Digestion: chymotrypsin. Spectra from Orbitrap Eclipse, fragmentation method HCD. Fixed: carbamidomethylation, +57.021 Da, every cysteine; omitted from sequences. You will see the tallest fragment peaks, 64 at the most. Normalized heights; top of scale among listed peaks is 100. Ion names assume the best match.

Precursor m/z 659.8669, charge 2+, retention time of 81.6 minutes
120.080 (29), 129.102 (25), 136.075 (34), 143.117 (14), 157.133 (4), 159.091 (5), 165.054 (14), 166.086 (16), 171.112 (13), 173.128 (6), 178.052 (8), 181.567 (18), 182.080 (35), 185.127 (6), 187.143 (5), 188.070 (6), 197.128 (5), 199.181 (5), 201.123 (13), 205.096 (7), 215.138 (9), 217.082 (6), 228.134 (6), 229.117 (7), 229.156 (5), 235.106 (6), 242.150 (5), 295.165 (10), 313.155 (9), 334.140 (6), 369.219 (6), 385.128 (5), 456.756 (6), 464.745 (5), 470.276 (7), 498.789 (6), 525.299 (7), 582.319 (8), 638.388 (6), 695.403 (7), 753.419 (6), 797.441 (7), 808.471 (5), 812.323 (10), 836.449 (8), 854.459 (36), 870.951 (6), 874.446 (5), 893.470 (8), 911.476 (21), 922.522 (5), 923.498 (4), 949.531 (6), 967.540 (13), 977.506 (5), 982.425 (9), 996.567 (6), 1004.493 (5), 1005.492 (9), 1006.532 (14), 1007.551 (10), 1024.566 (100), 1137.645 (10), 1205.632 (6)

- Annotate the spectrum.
  m/z 182.080: y1
m/z 295.165: y2
m/z 922.522: y8
m/z 1205.632: y11
m/z 171.112: b2
m/z 525.299: b5
m/z 638.388: b6
m/z 753.419: b7
m/z 854.459: b8
m/z 967.540: b9
m/z 1024.566: b10
m/z 1137.645: b11
m/z 836.449: b8-H2O
m/z 949.531: b9-H2O
m/z 1007.551: b10-NH3
m/z 143.117: a2
m/z 996.567: a10
m/z 187.143: TL-CO internal
m/z 197.128: TL-H2O internal
m/z 201.123: ID-CO internal
m/z 215.138: TL internal
m/z 217.082: DT internal
m/z 229.117: ID internal
m/z 136.075: imm. Y

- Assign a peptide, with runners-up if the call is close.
  IGPEKIDTLGIY
Assignment confidence: secure

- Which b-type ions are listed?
  b2, b5, b6, b7, b8, b9, b10 and b11.

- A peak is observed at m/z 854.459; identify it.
  m/z 854.459, ion b8, the first 8 residues (IGPEKIDT), charge 1+.

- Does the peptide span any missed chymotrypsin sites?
  1: after L9.

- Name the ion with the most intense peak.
  m/z 1024.566, ion b10, the first 10 residues (IGPEKIDTLG), charge 1+.